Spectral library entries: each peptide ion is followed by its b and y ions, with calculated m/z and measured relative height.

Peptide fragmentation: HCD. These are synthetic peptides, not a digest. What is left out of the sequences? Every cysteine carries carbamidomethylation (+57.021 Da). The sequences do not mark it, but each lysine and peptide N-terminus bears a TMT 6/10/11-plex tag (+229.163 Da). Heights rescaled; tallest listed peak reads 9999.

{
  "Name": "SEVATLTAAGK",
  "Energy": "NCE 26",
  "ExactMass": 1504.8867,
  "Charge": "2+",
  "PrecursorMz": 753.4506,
  "peaks": [[317.20, 2600, "b1"], [376.28, 3300, "y1"], [433.30, 6699, "y2"], [446.24, 7797, "b2"], [504.33, 6401, "y3"], [545.31, 7997, "b3"], [575.37, 5400, "y4"], [616.35, 6899, "b4"], [676.42, 9999, "y5"], [717.40, 5898, "b5"], [789.50, 4599, "y6"], [830.48, 6801, "b6"], [890.55, 5698, "y7"], [931.53, 4099, "b7"], [961.59, 6699, "y8"], [1002.57, 3300, "b8"], [1060.66, 4199, "y9"], [1073.60, 3701, "b9"], [1130.63, 1400, "b10"], [1189.70, 1600, "y10"]]
}

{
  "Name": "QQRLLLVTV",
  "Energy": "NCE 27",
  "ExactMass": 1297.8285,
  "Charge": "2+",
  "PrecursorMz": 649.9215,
  "peaks": [[118.09, 200, "y1"], [219.13, 2900, "y2"], [318.20, 400, "y3"], [358.23, 400, "b1"], [378.24, 200, "b4++"], [431.29, 300, "y4"], [434.78, 900, "b5++"], [486.29, 200, "b2"], [491.32, 2900, "b6++"], [540.86, 9999, "b7++"], [591.38, 7499, "b8++"], [642.39, 500, "b3"], [868.56, 400, "b5"], [941.61, 300, "y8"], [1080.71, 1300, "b7"]]
}

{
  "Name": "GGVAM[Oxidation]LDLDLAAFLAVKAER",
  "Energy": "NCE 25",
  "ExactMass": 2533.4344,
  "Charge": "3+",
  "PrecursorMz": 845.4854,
  "peaks": [[175.12, 3899, "y1"], [344.21, 900, "b2"], [366.73, 1200, "y4++"], [375.20, 900, "y3"], [443.28, 1500, "b3"], [514.32, 1100, "b4"], [581.86, 1500, "y8++"], [617.38, 1100, "y9++"], [661.35, 1100, "b5"], [709.44, 7597, "y11++"], [732.46, 1500, "y4"], [823.50, 8197, "y13++"], [881.01, 1100, "y14++"], [889.47, 3999, "b7"], [902.56, 3601, "y6"], [937.55, 1300, "y15++"], [1011.07, 1100, "y16++"], [1015.65, 2900, "y7"], [1046.59, 2700, "y17++"], [1080.63, 1999, "b17++"], [1116.15, 1500, "b18++"], [1117.58, 4399, "b9"], [1162.71, 2900, "y8"], [1180.67, 9999, "b19++"], [1233.75, 1800, "y9"], [1304.79, 1600, "y10"], [1372.73, 1300, "b12"]]
}

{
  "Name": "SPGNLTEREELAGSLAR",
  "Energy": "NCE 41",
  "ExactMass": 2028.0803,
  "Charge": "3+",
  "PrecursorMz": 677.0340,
  "peaks": [[175.12, 9999, "y1"], [246.16, 1000, "y2"], [317.20, 5898, "b1"], [359.24, 600, "y3"], [446.27, 500, "y4"], [471.28, 1700, "b3"], [503.29, 2099, "y5"], [542.80, 1000, "b8++"], [551.30, 1400, "y10++"], [574.33, 3000, "y6"], [585.32, 5898, "b4"], [607.32, 400, "b9++"], [615.83, 300, "y11++"], [666.35, 300, "y12++"], [671.84, 2199, "b10++"], [687.41, 2700, "y7"], [698.40, 1700, "b5"], [722.89, 300, "y13++"], [728.39, 1200, "b11++"], [763.90, 700, "b12++"], [779.91, 200, "y14++"], [792.41, 1600, "b13++"], [799.45, 1000, "b6"], [808.42, 400, "y15++"], [816.46, 1700, "y8"], [835.93, 1600, "b14++"], [856.95, 1999, "y16++"], [892.47, 300, "b15++"], [927.99, 600, "b16++"], [928.49, 1500, "b7"], [945.50, 1999, "y9"], [1084.59, 600, "b8"], [1213.64, 600, "b9"], [1342.68, 100, "b10"], [1670.85, 100, "b14"]]
}

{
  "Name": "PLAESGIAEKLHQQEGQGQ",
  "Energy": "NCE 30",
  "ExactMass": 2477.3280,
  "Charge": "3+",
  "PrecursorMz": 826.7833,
  "peaks": [[147.08, 952, "y1"], [204.10, 952, "y2"], [332.16, 476, "y3"], [389.18, 794, "y4"], [440.31, 476, "b2"], [511.34, 476, "b3"], [518.22, 794, "y5"], [640.39, 794, "b4"], [646.28, 1428, "y6"], [691.37, 952, "y10++"], [727.93, 5237, "b10++"], [755.89, 317, "y11++"], [774.34, 1428, "y7"], [784.48, 8096, "b11++"], [791.41, 1111, "y12++"], [853.01, 9999, "b12++"], [897.52, 794, "b7"], [911.40, 2222, "y8"], [917.04, 5870, "b13++"], [919.98, 476, "y15++"], [968.56, 794, "b8"], [981.06, 2539, "b14++"], [984.50, 317, "y16++"], [1020.02, 317, "y17++"], [1024.48, 794, "y9"], [1045.59, 2857, "b15++"], [1074.10, 1904, "b16++"], [1076.56, 317, "y18++"], [1097.60, 794, "b9"], [1138.13, 1111, "b17++"], [1166.64, 1111, "b18++"], [1510.78, 159, "y11"]]
}

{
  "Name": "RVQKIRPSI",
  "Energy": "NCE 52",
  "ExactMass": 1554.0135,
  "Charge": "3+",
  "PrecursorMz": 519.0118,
  "peaks": [[132.10, 958, "y1"], [193.64, 1489, "b1++"], [219.13, 3830, "y2"], [307.20, 1064, "b3++"], [316.19, 5000, "y3"], [386.27, 5849, "b1"], [472.29, 1809, "y4"], [485.34, 3510, "b2"], [485.83, 2340, "b4++"], [542.37, 3723, "b5++"], [585.38, 3618, "y8++"], [613.40, 9999, "b3"]]
}

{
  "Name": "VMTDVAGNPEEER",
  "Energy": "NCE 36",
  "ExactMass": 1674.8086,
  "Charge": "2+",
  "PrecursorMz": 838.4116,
  "peaks": [[175.12, 6401, "y1"], [304.16, 5000, "y2"], [329.24, 8197, "b1"], [433.20, 2600, "y3"], [460.28, 3300, "b2"], [561.33, 1200, "b3"], [562.25, 100, "y4"], [659.30, 3000, "y5"], [676.35, 9999, "b4"], [773.34, 600, "y6"], [775.42, 3401, "b5"], [830.36, 1999, "y7"], [846.46, 2500, "b6"], [901.40, 2500, "y8"], [903.48, 2400, "b7"], [1000.47, 7299, "y9"], [1017.52, 3899, "b8"], [1114.58, 100, "b9"], [1115.50, 1500, "y10"], [1216.54, 2400, "y11"], [1243.62, 500, "b10"], [1347.58, 3999, "y12"], [1372.66, 400, "b11"]]
}

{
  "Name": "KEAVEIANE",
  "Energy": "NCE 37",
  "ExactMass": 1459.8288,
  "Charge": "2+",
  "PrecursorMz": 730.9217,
  "peaks": [[148.06, 300, "y1"], [262.10, 600, "y2"], [333.14, 100, "y3"], [443.79, 2300, "b4++"], [508.31, 9999, "b5++"], [564.86, 1999, "b6++"], [587.43, 300, "b1"], [600.37, 900, "b7++"], [657.40, 300, "b8++"], [716.47, 300, "b2"], [787.51, 400, "b3"], [886.58, 400, "b4"], [1015.62, 900, "b5"], [1128.70, 200, "b6"]]
}

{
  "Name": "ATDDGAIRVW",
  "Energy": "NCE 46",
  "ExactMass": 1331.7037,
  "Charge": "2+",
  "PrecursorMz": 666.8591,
  "peaks": [[205.10, 1600, "y1"], [301.21, 2800, "b1"], [304.17, 800, "y2"], [402.26, 1300, "b2"], [460.27, 900, "y3"], [517.28, 4199, "b3"], [573.35, 500, "y4"], [632.31, 6899, "b4"], [689.33, 9999, "b5"], [701.41, 8197, "y6"], [760.37, 8598, "b6"], [816.44, 2300, "y7"], [873.45, 1400, "b7"], [931.46, 400, "y8"], [1032.51, 300, "y9"]]
}

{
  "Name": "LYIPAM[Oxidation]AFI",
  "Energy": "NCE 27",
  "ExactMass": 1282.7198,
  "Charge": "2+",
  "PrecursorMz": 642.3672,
  "peaks": [[132.10, 118, "y1"], [279.17, 3176, "y2"], [343.25, 118, "b1"], [350.21, 353, "y3"], [497.24, 118, "y4"], [506.32, 706, "b2"], [619.40, 9999, "b3"], [665.33, 706, "y6"], [787.49, 3765, "b5"], [934.53, 1647, "b6"], [1005.56, 3765, "b7"], [1152.63, 118, "b8"]]
}